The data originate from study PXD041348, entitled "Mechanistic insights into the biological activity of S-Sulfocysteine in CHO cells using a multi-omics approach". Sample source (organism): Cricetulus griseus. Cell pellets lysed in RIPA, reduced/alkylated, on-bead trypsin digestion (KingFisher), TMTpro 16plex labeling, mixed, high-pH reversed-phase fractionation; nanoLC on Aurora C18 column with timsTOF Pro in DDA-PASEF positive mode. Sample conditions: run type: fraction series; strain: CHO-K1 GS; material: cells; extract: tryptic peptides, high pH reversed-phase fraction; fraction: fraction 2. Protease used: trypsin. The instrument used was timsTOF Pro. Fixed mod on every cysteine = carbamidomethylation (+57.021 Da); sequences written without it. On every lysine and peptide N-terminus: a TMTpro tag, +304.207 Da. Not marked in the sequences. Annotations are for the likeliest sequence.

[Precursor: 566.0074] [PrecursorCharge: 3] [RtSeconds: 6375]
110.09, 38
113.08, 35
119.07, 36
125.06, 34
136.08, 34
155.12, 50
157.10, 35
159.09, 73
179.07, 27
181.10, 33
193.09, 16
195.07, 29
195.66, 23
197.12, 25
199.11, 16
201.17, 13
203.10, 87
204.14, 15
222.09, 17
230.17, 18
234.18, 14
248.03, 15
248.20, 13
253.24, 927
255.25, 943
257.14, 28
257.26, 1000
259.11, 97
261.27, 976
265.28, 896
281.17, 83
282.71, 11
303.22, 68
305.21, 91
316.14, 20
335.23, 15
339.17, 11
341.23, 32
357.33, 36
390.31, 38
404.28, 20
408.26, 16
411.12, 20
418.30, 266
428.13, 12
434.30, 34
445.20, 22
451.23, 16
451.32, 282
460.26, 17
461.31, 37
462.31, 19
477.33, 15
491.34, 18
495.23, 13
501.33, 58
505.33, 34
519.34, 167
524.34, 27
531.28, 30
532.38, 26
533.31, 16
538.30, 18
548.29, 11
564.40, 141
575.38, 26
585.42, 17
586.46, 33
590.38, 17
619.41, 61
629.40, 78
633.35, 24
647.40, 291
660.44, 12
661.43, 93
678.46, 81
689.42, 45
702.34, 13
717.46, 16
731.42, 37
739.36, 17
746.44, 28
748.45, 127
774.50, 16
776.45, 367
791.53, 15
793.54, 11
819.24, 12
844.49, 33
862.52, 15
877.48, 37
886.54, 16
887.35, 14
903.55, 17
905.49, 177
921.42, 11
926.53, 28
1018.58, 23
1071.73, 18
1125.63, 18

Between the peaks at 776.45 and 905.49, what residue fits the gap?
The spacing of 129.04 matches glutamate (E), whose residue mass is 129.04.

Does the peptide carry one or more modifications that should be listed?
None.

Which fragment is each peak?
| m/z | ion |
|---|---|
| 282.71 | y2^2 |
| 305.21 | whole tag |
| 390.31 | a1 |
| 418.30 | b1 |
| 434.30 | y1-NH3 |
| 451.32 | y1 |
| 491.34 | a2 |
| 501.33 | b2-H2O |
| 519.34 | b2 |
| 564.40 | y2 |
| 619.41 | a3 |
| 629.40 | b3-H2O |
| 647.40 | b3 |
| 660.44 | y3-H2O |
| 661.43 | y3-NH3 |
| 678.46 | y3 |
| 748.45 | a4 |
| 774.50 | y4-NH3 |
| 776.45 | b4 |
| 791.53 | y4 |
| 903.55 | y5-NH3 |
| 905.49 | b5 |
| 1018.58 | b6 |

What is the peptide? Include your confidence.
- LTQEEINLK: high